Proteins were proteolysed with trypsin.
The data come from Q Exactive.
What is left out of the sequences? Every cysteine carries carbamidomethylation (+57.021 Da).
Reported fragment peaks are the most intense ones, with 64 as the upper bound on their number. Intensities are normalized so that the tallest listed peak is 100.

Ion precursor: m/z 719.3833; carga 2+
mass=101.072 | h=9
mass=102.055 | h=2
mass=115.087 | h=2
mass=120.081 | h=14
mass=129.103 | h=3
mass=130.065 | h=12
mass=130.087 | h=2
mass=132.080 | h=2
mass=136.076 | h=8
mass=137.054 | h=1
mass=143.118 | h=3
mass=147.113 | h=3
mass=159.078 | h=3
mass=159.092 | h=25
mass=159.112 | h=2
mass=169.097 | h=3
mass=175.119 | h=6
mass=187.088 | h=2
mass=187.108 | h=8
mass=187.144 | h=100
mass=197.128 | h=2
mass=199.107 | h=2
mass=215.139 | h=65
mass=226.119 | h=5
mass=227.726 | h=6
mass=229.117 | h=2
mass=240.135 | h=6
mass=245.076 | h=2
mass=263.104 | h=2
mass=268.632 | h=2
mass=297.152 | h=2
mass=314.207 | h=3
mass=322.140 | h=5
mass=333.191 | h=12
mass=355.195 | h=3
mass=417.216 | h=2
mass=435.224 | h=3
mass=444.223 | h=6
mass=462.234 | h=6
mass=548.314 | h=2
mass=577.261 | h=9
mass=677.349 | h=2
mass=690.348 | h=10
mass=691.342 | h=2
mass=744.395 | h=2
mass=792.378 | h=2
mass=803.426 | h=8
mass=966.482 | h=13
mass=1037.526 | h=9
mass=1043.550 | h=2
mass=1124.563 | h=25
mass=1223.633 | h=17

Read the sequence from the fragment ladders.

For the precursor at m/z 719.3833 in charge state 2+, the neutral mass is 1436.752 Da.

y series read C-terminus first; origin at water plus a proton (19.018):
y1 147.113: +128.095 = K
y2 333.191: +186.078 = W
y3 462.234: +129.043 = E
y4 577.261: +115.027 = D
y5 690.348: +113.087 = L/I
y6 803.426: +113.078 = L/I
y7 966.482: +163.056 = Y
y8 1037.526: +71.044 = A
y9 1124.563: +87.037 = S
y10 1223.633: +99.070 = V
The whole peptide (MH+) lies 214.13 above the last y ion, matching perhaps L/I + T (order unknown)

In the b series, reading runs from the N-terminus and begins at a proton (1.007):
b2 215.139: +214.132 = perhaps L/I + T (order unknown)
b3 314.207: +99.068 = V

From these steps alone: <214.132>VSAYLLDEWK. Mass does not tell L from I, so L stands for either.

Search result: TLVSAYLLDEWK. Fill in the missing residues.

214.132: TL, 214.132 by calculation
Whole peptide: calculated 1436.755 Da, measured 1436.752.

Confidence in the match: 0.99
Peak assignments: immonium E = 102.06 | y1-H2O = 129.10 | y1-NH3 = 130.09 | immonium Y = 136.08 | y1 = 147.11 | immonium W = 159.09 | int(VS-CO) = 159.11 | int(VS-H2O) = 169.10 | int(VS) = 187.11 | a2 = 187.14 | b2-H2O = 197.13 | b2 = 215.14 | int(LD) = 229.12 | int(DE) = 245.08 | b3 = 314.21 | int(SAY) = 322.14 | y2 = 333.19 | int(SAYL) = 435.22 | y3-H2O = 444.22 | y3 = 462.23 | y4 = 577.26 | y5 = 690.35 | y6 = 803.43 | y7 = 966.48 | y8 = 1037.53 | y9 = 1124.56 | y10 = 1223.63